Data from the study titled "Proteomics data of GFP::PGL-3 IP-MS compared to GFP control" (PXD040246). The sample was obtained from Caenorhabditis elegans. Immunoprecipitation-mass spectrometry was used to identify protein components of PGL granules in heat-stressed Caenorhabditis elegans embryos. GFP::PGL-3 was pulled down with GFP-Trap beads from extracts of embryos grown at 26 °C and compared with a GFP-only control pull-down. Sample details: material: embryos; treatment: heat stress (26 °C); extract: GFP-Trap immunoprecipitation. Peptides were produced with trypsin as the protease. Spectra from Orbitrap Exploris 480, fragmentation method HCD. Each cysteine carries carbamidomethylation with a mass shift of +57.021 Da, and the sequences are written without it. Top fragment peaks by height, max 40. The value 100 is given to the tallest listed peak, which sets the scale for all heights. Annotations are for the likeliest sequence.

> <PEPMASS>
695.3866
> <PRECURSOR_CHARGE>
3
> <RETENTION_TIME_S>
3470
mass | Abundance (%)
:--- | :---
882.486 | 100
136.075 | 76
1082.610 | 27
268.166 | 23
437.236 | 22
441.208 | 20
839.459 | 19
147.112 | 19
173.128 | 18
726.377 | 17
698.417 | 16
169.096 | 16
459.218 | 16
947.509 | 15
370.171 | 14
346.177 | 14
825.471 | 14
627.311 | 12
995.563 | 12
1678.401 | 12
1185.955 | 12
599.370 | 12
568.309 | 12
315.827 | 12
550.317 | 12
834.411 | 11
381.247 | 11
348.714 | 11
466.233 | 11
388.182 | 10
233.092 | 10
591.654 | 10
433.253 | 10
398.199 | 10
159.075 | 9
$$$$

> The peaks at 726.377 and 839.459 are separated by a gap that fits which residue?
The difference is 113.082, which corresponds to leucine or isoleucine (L/I), residue mass 113.084.

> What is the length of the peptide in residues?
Residue count: 20.

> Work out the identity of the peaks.
147.11 y1, 599.37 y5, 348.71 y6²⁺, 825.47 y7, 882.49 y8, 995.56 y9, 1082.61 y10, 159.08 b2, 388.18 b4, 459.22 b5, 627.31 b7, 726.38 b8, 839.46 b9, 370.17 b4-H2O, 441.21 b5-H2O, 169.10 internal AP, 268.17 internal PAV, 381.25 internal PAVL, 398.20 internal QTAP, 437.24 internal EPPL, 136.08 imm Y

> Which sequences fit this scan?
1. ASQTAPAVLYSLGEPPLELK, probable, 90%

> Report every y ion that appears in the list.
y1, y5, y6, y7, y8, y9 and y10.

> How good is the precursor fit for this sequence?
The theoretical value, m/z 695.3807, yields a relative error of +8.6 ppm.

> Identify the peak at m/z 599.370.
m/z 599.370 is due to y5, that is, the last 5 residues (PLELK), charge 1+.